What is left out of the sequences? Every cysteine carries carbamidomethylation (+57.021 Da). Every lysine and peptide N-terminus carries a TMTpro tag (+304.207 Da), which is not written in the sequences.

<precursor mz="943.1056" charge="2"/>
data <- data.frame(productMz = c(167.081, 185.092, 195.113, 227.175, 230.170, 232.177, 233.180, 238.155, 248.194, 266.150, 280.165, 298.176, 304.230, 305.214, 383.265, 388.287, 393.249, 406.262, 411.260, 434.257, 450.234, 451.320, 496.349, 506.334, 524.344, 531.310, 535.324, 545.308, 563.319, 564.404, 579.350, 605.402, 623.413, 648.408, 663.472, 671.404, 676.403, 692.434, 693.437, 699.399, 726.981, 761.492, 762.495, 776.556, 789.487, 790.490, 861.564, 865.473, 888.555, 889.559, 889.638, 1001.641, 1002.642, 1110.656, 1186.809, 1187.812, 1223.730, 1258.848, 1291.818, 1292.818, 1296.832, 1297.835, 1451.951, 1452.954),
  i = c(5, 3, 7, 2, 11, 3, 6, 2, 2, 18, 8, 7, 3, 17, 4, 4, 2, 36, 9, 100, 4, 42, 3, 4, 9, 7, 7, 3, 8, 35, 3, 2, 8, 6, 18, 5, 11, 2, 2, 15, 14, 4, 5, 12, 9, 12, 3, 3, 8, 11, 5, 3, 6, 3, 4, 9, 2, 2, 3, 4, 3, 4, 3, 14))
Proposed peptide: EPPAPSLLLVLK (confidence 99%)
Formula: C77[13C]14H155N15[15N]4O22
Error: +1.1 ppm
Explained intensity: 67%
Backbone bonds with an ion: 8 of 11
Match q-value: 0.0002
Precursor neutral mass: 1884.197 Da
Peak annotations: 434.257: b1 | 451.320: y1 | 406.262: a1 | 564.404: y2 | 663.472: y3 | 266.150: PPA internal | 305.214: tag ion | 699.399: b4 | 776.556: y4 | 524.344: PSLLL internal | 411.260: PSLL internal | 280.165: PSL-H2O internal | 563.319: PPAPSL internal | 623.413: PSLLLV internal | 195.113: PP internal | 298.176: PSL internal | 531.310: b2 | 889.638: y5 | 167.081: PS-H2O internal | 671.404: a4 | 450.234: PPAPS internal | 1186.809: y8 | 1451.951: y11 | 579.350: PAPSLL internal | 185.092: PS internal | 865.473: b6-H2O | 227.175: LL internal

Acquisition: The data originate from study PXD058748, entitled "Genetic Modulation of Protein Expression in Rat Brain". The sample material stems from Rattus norvegicus. Experimental condition: material: whole brain. The sample was digested using trypsin. Instrument: Orbitrap Fusion; fragmentation: HCD.